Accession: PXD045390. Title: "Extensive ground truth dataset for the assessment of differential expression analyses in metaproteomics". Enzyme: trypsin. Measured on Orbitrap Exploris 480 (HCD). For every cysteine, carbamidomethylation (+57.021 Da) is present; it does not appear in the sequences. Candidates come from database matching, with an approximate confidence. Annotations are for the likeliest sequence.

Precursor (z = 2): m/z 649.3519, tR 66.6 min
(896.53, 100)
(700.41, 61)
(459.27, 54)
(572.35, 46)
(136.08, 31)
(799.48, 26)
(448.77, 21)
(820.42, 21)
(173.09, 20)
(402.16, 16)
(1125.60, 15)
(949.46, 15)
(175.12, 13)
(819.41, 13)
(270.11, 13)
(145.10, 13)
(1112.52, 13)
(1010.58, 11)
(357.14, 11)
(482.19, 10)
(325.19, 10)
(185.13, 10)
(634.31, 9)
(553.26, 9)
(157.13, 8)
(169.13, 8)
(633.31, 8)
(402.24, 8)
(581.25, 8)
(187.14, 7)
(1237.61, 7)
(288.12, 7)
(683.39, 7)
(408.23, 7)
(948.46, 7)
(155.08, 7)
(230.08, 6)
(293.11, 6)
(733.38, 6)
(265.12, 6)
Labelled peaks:
175.12 → y1 +R
402.24 → y4 +GGI
459.27 → y5 +G
572.35 → y6 +L
700.41 → y7 +Q
799.48 → y8 +V
896.53 → y9 +P
448.77 → y9^2+
1010.58 → y10 +N
1125.60 → y11 +D
173.09 → b2 +AT
288.12 → b3 +D
402.16 → b4 +N
683.39 → y7-NH3
155.08 → b2-H2O
270.11 → b3-H2O
482.19 → b5-NH3
581.25 → b6-NH3
145.10 → a2
230.08 → internal DN
325.19 → internal PVQ
Matches:
1. ATDNPVQLGGGIR | 0.90
Modified residues: none; Calculated mass: 1296.6786 Da; Precursor mass error: +8.2 ppm; Bonds covered: 9 of 12; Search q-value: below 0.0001; Precursor neutral mass: 1296.689 Da; Stretches of unproven order: A1-T2, G10-I12